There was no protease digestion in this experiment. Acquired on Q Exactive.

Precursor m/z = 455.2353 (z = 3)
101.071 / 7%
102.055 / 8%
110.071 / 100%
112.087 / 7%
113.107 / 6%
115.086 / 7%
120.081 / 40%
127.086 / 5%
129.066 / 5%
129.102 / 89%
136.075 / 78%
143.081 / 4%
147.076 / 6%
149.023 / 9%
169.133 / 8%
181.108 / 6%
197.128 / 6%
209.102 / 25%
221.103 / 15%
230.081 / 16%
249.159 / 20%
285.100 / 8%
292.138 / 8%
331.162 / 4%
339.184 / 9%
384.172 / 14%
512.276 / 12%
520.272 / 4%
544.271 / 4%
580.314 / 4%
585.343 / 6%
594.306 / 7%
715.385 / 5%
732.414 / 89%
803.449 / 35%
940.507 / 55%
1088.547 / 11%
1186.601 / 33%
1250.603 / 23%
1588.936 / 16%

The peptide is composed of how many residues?
It contains 11 residues.

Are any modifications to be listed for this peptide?
Yes. To report: oxidation on M3.

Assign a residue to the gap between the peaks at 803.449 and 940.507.
Here the gap is 137.058, a match for histidine (H) with its residue mass of 137.059.

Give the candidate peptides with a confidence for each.
IYM(ox)HAPKRGQF - 0.99

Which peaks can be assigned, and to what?
immonium Q (101.07), immonium H (110.07), immonium R-NH3 (112.09), immonium F (120.08), immonium Y (136.08), internal HA-CO (181.11), internal HA (209.10), a2+ (249.16), internal M(ox)H (285.10), y9-CH4SO++ (512.28), y9++ (544.27), y6-NH3+ (715.39), y6+ (732.41), y7+ (803.45), y8+ (940.51), y10-CH4SO+ (1186.60), y10+ (1250.60)

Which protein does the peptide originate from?
Nuclear pore complex protein Nup160 (NUP160, Q12769), residues 358 to 368.

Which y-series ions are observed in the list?
y6, y7, y8, y9 and y10.

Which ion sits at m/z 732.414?
The m/z 732.414 peak is y6+, meaning the last 6 residues (PKRGQF), charge 1+.

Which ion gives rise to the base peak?
The ion immonium H accounts for m/z 110.071: the immonium ion of histidine.